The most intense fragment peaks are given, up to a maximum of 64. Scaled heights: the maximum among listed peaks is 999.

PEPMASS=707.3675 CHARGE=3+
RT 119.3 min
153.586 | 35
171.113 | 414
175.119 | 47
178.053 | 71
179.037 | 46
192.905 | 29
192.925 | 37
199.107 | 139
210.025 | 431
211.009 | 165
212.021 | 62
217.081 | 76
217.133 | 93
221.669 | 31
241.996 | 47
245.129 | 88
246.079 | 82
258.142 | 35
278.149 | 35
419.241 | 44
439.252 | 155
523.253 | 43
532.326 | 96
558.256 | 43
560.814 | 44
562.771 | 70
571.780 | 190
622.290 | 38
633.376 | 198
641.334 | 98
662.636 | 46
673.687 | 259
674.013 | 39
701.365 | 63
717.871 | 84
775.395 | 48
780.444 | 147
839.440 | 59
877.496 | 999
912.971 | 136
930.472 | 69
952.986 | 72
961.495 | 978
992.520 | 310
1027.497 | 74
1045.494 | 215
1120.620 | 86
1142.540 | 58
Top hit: TPPFKDANEKDPFTLLMR
Match probability: 0.99
Modifications: none | Precursor error: +1.6 ppm | Bond coverage: 14 of 17 | Observed mass: 2119.081 Da
Fragment assignments: y7+ (877.496), y16++ (961.495), a2+ (171.113), y8+ (992.520), y17+++ (673.687), y5+ (633.376), y7++ (439.252), y6+ (780.444), b2+ (199.107), y15++ (912.971), y16+++ (641.334), y4+ (532.326), int(PF-CO) (217.133), int(PF) (245.129), y9+ (1120.620), y12++ (717.871), y16-NH3++ (952.986), parent-H2O+++ (701.365), y14++ (839.440), y13++ (775.395), y1+ (175.119), y9++ (560.814), y3+ (419.241), b3-H2O+ (278.149)

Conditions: The study's record names Leishmania tarentolae and Trypanosoma cruzi cruzi. Proteins were subjected to digestion with trypsin. Instrument | Q Exactive.